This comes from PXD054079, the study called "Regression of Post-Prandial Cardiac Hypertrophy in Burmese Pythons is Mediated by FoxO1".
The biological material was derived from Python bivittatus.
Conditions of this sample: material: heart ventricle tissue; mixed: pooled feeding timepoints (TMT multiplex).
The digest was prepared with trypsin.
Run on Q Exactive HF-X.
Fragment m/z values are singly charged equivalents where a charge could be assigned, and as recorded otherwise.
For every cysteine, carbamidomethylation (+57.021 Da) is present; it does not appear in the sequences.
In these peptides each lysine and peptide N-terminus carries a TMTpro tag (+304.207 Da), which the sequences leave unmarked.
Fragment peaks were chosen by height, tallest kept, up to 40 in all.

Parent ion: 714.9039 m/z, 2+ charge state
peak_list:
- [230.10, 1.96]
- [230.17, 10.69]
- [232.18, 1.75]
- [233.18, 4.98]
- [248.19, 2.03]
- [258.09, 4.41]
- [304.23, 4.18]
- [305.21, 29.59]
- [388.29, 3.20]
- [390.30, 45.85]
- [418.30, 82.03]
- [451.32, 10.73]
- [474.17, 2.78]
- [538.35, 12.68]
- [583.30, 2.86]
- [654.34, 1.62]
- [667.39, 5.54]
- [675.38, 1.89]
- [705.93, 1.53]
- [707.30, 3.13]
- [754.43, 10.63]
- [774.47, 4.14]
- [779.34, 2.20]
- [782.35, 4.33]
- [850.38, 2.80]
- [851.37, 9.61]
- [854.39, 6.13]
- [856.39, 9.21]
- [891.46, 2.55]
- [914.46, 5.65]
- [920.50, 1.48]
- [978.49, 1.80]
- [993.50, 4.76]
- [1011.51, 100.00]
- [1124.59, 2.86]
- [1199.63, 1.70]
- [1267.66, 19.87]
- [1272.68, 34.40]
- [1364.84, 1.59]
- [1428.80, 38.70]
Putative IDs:
1. IPCSESK (99%)
PTMs: only the fixed ones
Precursor error: -0.5 ppm
Bonds covered: 6 of 6
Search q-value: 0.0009
Protein: Eukaryotic translation initiation factor 3 subunit I (EIF3I, A0A9F2WDI5)
Residues: 142-148
Precursor neutral mass: 1427.793 Da
Order not fixed by the main ion series: none
Fragment matches:
y6+	1011.51
b1+	418.30
a1+	390.30
precursor+	1428.80
intact tag	305.21
y2+	538.35
y1+	451.32
y4+	754.43
y5+	914.46
y3+	667.39
y6-H2O+	993.50
PC internal	258.09
PCSE internal	474.17
b5+	891.46
PC-CO internal	230.10
b3+	675.38
b6+	978.49